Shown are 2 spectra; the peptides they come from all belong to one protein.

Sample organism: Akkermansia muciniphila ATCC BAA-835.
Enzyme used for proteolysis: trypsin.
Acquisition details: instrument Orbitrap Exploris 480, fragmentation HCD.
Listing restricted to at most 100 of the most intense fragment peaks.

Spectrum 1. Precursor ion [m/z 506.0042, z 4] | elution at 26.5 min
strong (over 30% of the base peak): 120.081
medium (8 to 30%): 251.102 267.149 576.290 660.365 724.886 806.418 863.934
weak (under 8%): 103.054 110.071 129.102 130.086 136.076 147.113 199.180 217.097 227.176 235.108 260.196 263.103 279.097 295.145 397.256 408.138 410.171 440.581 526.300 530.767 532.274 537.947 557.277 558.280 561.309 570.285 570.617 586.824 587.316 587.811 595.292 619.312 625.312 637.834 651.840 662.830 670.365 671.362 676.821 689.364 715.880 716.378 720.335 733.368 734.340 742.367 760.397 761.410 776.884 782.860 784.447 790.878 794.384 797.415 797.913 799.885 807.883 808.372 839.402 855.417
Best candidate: FFDYEFRKQAYEHLK
Confidence: confident
Ions assigned: immonium H at 110.071; immonium F at 120.081; y1-H2O at 129.102; y1-NH3 at 130.086; immonium Y at 136.076; y1 at 147.113; internal AY at 235.108; internal DY-CO at 251.102; y2 at 260.196; internal FD at 263.103; a2 at 267.149; internal DY at 279.097; b2 at 295.145; y3 at 397.256; internal DYE at 408.138; b3 at 410.171; y10^3+ at 440.581; y4 at 526.300; y12^3+ at 537.947; y13^3+ at 576.290; y14^3+ at 625.312; y10^2+ at 660.365; y5 at 689.364; y11-H2O^2+ at 715.880; y11-NH3^2+ at 716.378; y11^2+ at 724.886; y6 at 760.397; y12-H2O^2+ at 797.415; y12-H2O^2+ isotope at 797.913; y12^2+ at 806.418; y13-NH3^2+ at 855.417; y13^2+ at 863.934

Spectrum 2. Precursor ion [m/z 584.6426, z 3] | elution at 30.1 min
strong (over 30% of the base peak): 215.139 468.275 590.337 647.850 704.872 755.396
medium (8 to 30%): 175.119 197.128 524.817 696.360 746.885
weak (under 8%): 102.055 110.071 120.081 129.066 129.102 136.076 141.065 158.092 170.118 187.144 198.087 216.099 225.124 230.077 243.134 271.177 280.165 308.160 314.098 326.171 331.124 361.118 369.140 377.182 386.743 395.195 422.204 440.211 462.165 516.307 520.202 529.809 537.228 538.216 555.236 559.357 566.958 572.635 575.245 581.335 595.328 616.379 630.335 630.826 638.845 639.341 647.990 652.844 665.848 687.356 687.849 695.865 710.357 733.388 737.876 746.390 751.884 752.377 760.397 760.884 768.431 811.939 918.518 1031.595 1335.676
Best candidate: ELTNDMIYRGGTLLR
Confidence: confident
Ions assigned: a1 at 102.055; immonium Y at 136.076; y1-NH3 at 158.092; y1 at 175.119; internal TN-H2O at 198.087; a2 at 215.139; internal TN at 216.099; b2-H2O at 225.124; internal ND at 230.077; b2 at 243.134; y2-NH3 at 271.177; b3-H2O at 326.171; internal TND at 331.124; internal NDM at 361.118; y7^2+ at 386.743; b4-H2O at 440.211; internal TNDM at 462.165; y8^2+ at 468.275; y9-NH3^2+ at 516.307; y9^2+ at 524.817; b5-H2O at 555.236; y5 at 559.357; y10-H2O^2+ at 581.335; y10^2+ at 590.337; y6 at 616.379; y11-H2O^2+ at 638.845; y11-NH3^2+ at 639.341; y11^2+ at 647.850; y12-H2O^2+ at 695.865; y12-NH3^2+ at 696.360; y12^2+ at 704.872; y13-H2O^2+ at 746.390; y13-NH3^2+ at 746.885; y13^2+ at 755.396; y14^2+ at 811.939; y8-NH3 at 918.518; y9-NH3 at 1031.595

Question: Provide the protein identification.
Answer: 6-phosphofructokinase (Amuc_0210, B2UMA5).

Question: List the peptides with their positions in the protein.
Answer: ELTNDMIYRGGTLLR (55-69), FFDYEFRKQAYEHLK (76-90).

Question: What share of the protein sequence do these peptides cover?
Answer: In residues: 30 of 320, or 9%.